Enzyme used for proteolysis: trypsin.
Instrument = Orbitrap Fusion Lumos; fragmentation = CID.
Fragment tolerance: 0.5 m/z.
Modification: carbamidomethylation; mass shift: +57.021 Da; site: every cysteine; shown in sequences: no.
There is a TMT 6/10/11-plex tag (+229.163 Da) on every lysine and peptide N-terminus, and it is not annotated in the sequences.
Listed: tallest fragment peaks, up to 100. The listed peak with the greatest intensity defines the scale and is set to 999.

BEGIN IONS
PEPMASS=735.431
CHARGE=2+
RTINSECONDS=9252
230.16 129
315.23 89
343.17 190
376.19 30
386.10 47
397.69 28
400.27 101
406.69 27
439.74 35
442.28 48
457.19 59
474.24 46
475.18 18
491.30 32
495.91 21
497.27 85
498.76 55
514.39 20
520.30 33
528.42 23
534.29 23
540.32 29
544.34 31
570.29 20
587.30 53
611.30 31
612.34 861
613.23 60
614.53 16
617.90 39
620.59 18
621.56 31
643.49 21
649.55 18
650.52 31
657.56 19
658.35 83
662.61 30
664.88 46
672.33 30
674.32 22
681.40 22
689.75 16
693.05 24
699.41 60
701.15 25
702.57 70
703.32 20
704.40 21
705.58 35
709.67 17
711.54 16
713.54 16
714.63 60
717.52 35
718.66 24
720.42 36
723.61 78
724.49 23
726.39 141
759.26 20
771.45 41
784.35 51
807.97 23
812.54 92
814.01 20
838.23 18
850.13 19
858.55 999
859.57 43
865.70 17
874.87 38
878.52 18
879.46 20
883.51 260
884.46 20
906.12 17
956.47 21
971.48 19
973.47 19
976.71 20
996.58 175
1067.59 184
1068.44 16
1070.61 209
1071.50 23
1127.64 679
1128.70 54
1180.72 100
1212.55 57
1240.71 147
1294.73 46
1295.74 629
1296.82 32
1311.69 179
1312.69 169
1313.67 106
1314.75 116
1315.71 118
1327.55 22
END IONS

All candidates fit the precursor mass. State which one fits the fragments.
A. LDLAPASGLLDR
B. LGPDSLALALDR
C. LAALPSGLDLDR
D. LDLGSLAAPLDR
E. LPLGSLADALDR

B, i.e. LGPDSLALALDR.

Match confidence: very high
Assignments: {"y4": 474.24, "y5": 587.30, "y6": 658.35, "y7": 771.45, "y8": 858.55, "y10": 1070.61, "y11": 1127.64, "b1": 343.17, "b2": 400.27, "b3": 497.27, "b4": 612.34, "b5": 699.41, "b6": 812.54, "b7": 883.51, "b8": 996.58, "b9": 1067.59, "b10": 1180.72, "b11": 1295.74, "y4-NH3": 457.19, "y9-NH3": 956.47, "b5-H2O": 681.40, "a1": 315.23, "parent-H2O(2+)": 726.39, "y4 isotope": 475.18, "b4 isotope": 613.23, "y8 isotope": 859.57, "b7 isotope": 884.46, "b9 isotope": 1068.44, "y10 isotope": 1071.50, "y11 isotope": 1128.70, "b11 isotope": 1296.82}